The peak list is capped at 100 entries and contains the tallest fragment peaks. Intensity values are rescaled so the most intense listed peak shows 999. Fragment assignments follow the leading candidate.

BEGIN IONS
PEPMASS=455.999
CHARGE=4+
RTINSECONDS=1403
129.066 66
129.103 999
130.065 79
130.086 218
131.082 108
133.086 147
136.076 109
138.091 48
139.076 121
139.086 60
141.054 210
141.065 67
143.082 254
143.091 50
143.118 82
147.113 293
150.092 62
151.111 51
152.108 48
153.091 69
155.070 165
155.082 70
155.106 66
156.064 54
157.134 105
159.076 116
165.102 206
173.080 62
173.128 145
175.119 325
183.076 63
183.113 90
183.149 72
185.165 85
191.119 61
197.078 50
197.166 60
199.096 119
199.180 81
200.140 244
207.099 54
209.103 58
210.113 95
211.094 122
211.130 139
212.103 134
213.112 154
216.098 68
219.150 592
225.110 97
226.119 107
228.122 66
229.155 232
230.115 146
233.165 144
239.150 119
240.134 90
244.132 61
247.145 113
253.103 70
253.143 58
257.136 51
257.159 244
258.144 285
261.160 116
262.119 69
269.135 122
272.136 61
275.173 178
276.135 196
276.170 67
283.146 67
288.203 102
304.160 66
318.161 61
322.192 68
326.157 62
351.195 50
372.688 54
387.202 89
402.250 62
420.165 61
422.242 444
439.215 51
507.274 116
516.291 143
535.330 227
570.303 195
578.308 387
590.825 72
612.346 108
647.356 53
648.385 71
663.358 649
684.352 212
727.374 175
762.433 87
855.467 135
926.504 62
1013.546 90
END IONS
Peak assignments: {"147.113": "y1 +K", "275.173": "y2 +Q", "138.091": "y2(2+)", "422.242": "y3 +F", "535.330": "y4 +L", "143.082": "b2 +AA", "230.115": "b3 +S", "578.308": "b11(2+)", "129.103": "y1-18", "130.086": "y1-17", "258.144": "y2-17", "212.103": "b3-18", "283.146": "b4-18"}
What it could be:
* AASAKDRVLQDMLFQK: 0.90
Modifications: none
Chemical formula: C79H133N23O24S
Calculated mass: 1819.9615 Da
Share of listed intensity explained: 27%
Backbone bonds with an ion: 7 of 15
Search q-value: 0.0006
Protein match: Putative Peptidyl-prolyl cis-trans isomerase D (NITMOv2_0866, A0A0K2G8J9)
Residues the ladder does not order: A4-D11

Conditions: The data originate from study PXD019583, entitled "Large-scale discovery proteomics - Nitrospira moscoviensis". Sampled organism(s): Nitrospira moscoviensis. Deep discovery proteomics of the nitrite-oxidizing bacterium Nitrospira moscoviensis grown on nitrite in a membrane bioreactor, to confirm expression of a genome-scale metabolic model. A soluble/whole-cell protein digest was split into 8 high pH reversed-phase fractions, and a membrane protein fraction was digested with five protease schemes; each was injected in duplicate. Conditions of this sample: strain: M-1; genome: NZ_CP011801.1; material: cells; medium: NOB mineral salts medium with nitrite; setting: membrane bioreactor, steady state; extract: membrane protein fraction (DDM solubilised). Enzymatic digestion was performed using trypsin. The spectra were recorded on Q Exactive.